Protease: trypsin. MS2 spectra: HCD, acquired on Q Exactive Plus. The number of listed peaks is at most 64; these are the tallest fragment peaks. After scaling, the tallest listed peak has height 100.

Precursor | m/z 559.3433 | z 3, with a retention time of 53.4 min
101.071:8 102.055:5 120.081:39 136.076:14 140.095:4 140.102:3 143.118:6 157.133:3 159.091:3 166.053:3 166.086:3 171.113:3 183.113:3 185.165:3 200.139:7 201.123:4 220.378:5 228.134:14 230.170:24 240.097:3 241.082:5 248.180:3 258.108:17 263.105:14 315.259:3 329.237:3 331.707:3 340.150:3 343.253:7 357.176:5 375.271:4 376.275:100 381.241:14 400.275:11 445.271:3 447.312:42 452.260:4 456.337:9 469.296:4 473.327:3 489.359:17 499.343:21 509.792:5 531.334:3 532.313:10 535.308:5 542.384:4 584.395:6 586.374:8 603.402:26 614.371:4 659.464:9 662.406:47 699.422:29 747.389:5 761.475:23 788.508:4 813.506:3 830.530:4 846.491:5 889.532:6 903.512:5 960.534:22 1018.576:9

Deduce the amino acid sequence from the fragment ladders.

Precursor record: m/z 559.3433 | charge 3+ | neutral mass 1675.008 Da.

Series: y; read from: C-terminus; start: water plus a proton (19.018):
y1 376.275: +357.257 = K(+229.16)
y2 489.359: +113.084 = L/I
y3 603.402: +114.043 = N
y? 830.530: +227.128 = a gap that fits A + R, or L/I + N, or Q + V (order open)
Step from the final y ion to the whole peptide (MH+): 845.49 = an unread stretch

Stepping through the b ions from the N-terminus, beginning from a proton (1.007):
b1 343.253: +342.246 = L/I with the terminal +229.16
b2 456.337: +113.084 = L/I
b3 584.395: +128.058 = Q
b4 699.422: +115.027 = D
b5 846.491: +147.069 = F
b6 903.512: +57.021 = G
b7 960.534: +57.022 = G

Across the two ladders, b 960.534 to the complement of y 603.402: 113.09 = L/I

The matched peptide is (tmt)-ILQDFGGLNIK(tmt), calculated mass 1675.007 Da. These steps cannot tell L from I.

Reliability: very high, 99%
Assigned peaks: y1 = 376.28; y2 = 489.36; y3 = 603.40; y6 = 830.53; b1 = 343.25; b2 = 456.34; b3 = 584.40; b4 = 699.42; b5 = 846.49; b6 = 903.51; b7 = 960.53; y3-NH3 = 586.37; y6-NH3 = 813.51; a1 = 315.26; int(GL-CO) = 143.12; int(GL) = 171.11; int(LN-CO) = 200.14; int(LN) = 228.13; int(LQD) = 357.18; imm(Q) = 101.07; imm(F) = 120.08; whole tag = 230.17